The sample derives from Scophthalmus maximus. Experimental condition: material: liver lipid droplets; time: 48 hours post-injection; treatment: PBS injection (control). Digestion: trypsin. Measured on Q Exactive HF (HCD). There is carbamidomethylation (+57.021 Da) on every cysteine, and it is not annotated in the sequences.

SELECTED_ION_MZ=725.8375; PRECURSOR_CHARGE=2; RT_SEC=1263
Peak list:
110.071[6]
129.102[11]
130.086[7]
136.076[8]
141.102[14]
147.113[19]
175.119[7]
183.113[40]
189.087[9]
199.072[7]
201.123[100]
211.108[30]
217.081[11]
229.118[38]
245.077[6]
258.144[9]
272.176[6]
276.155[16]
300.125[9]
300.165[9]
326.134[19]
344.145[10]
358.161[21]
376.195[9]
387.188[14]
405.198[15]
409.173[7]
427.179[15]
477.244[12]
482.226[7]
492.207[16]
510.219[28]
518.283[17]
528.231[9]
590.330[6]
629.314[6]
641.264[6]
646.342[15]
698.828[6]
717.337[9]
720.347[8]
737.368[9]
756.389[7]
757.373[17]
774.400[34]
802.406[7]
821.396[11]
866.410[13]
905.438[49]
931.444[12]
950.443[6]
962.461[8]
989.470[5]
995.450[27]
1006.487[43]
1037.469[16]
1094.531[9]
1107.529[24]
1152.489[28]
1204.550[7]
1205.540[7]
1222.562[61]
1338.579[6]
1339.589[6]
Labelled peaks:
  129.102 y1-H2O
  130.086 y1-NH3
  147.113 y1
  189.087 int(DT-CO)
  199.072 int(DT-H2O)
  201.123 a2
  211.108 b2-H2O
  217.081 int(DT)
  229.118 b2
  258.144 y2-H2O
  276.155 y2
  326.134 b3-H2O
  344.145 b3
  387.188 y3-H2O
  405.198 y3
  427.179 b4-H2O
  518.283 y4
  528.231 b5-H2O
  629.314 y5-NH3
  646.342 y5
  756.389 y6-H2O
  757.373 y6-NH3
  774.400 y6
  905.438 y7
  989.470 y8-NH3
  1006.487 y8
  1107.529 y9
  1204.550 y10-H2O
  1205.540 y10-NH3
  1222.562 y10
Peptide call: EVDTTMQQLEEK
Match confidence: almost certain, 99%
Formula: C59H99N15O25S | Intensity explained: 61% | Bonds covered: 10 of 11 | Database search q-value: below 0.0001 | Measured neutral mass: 1449.660 Da
Likely co-fragmented peptide: IDEVEEM[+15.9949]LTSNR (2+, m/z 726.34): y1 175.119, b3 358.161, y3 376.195, y4 477.244, y5 590.330, y7 866.410, y8 995.450, y11 1338.579